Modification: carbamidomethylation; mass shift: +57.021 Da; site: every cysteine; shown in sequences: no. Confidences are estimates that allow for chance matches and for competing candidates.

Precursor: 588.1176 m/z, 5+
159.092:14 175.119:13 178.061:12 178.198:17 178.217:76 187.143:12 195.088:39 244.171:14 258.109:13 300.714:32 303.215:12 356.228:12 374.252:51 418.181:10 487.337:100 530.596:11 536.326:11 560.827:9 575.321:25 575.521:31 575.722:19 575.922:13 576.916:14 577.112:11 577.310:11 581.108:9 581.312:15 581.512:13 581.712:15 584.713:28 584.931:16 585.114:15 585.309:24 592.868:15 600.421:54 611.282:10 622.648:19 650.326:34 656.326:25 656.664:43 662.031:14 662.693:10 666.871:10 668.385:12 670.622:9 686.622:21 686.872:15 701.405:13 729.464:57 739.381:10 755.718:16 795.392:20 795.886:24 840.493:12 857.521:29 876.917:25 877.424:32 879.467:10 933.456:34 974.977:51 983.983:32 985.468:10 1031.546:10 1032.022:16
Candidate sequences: {"GHM[Oxidation]LENHVERLWAYLTIQELLAKR": "99%"}
PTMs: oxidation on M3
Molecular formula: C132H210N38O36S
Theoretical neutral mass: 2935.5491 Da
Mass error: +0.9 ppm
Share of listed intensity explained: 66%
Backbone bonds with an ion: 14 of 23
Neutral mass: 2935.552 Da
Residues the ladder does not order: G1-H2, M3-H7, E9-A13
Assignments:
Imm-W	159.092
y1	175.119
b2	195.088
y4(2+)	244.171
int(QE)	258.109
y5(2+)	300.714
y2	303.215
y6-H2O(2+)	356.228
y3	374.252
b7(2+)	418.181
y4	487.337
b13(3+)	530.596
y9(2+)	536.326
p-CH4SO(5+)	575.321
p-CH4SO(5+)+i	575.521
p-CH4SO(5+)+2i	575.722
p-CH4SO(5+)+3i	575.922
p-NH3(5+)	584.713
y10(2+)	592.868
y5	600.421
b15(3+)	622.648
b16(3+)	656.326
b16(3+)+i	656.664
y16(3+)	668.385
y17(3+)	701.405
y6	729.464
b13(2+)	795.392
y7-NH3	840.493
y7	857.521
b14(2+)	876.917
b14(2+)+i	877.424
b15(2+)	933.456
b16-H2O(2+)	974.977
b16(2+)	983.983
b17-NH3(2+)	1032.022

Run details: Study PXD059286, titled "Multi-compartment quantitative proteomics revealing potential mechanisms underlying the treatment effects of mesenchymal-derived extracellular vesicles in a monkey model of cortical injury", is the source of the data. Sample from Macaca mulatta. High Select depletion of abundant plasma proteins, detergent-cocktail extraction, precipitation and on-pellet trypsin digestion (SEPOD); nano-LC on 65 cm CSH C18 column, 180 min gradient, Orbitrap Fusion Lumos DDA, 240k MS1, HCD MS2 in Orbitrap. Sample details: material: depleted plasma; health: cortical injury of primary motor cortex; time: 14 days after injury (before second infusion). enzyme=trypsin. The peptide ions were fragmented by HCD; the mass spectrometer was Orbitrap Fusion Lumos.